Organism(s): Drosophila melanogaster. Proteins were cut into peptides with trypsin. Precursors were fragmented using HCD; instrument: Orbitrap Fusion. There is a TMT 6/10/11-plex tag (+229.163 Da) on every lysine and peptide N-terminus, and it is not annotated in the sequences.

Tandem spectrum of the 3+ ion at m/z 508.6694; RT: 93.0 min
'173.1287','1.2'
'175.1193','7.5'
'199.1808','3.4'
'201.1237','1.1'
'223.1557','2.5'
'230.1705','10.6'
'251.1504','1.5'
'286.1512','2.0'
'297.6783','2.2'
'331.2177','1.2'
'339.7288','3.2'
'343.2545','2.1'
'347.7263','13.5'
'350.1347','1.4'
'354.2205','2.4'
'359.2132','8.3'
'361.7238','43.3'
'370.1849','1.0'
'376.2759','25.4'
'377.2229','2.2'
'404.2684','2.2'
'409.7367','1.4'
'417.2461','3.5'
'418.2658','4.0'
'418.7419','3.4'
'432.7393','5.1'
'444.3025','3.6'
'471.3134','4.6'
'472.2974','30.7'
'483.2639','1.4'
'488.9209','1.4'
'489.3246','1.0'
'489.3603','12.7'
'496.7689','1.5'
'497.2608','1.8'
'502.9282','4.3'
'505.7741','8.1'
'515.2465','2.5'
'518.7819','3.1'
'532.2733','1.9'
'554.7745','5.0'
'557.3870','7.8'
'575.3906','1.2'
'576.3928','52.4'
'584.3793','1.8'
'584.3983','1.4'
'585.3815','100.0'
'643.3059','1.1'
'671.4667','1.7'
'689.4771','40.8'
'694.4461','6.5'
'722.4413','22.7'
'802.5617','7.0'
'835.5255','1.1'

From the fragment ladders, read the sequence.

The precursor has m/z 508.6694 and charge 3+, which gives a neutral mass of 1522.986 Da.

Beginning at water plus a proton (19.018), read the y ions from the C-terminus:
y1 376.2759: +357.2581 = K(+229.16)
y2 489.3603: +113.0844 = L/I
y3 576.3928: +87.0325 = S
y4 689.4771: +113.0843 = L/I
y5 802.5617: +113.0846 = L/I
Between the last y ion and the whole peptide (MH+): 721.43 = a gap, left open

Beginning at a proton (1.007), read the b ions from the N-terminus:
b1 359.2132: +358.2059 = E with the terminal +229.16
b2 472.2974: +113.0842 = L/I
b3 585.3815: +113.0841 = L/I
b4 722.4413: +137.0598 = H
b5 835.5255: +113.0842 = L/I

The sequence assigned to this spectrum is ELLHIISIK, and its computed mass is 1522.985 Da. Caveat: nothing in these steps tells L from I.

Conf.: confident, 99%
Annotated peaks:
* 173.13 = int. IS-CO
* 201.12 = int. IS
* 223.16 = int. LH-CO
* 230.17 = intact tag
* 251.15 = int. LH
* 331.22 = a1
* 359.21 = b1
* 361.72 = b4 2+
* 376.28 = y1
* 418.27 = b5 2+
* 444.30 = a2
* 472.30 = b2
* 489.36 = y2
* 557.39 = a3
* 576.39 = y3
* 585.38 = b3
* 671.47 = y4-H2O
* 689.48 = y4
* 694.45 = a4
* 722.44 = b4
* 802.56 = y5
* 835.53 = b5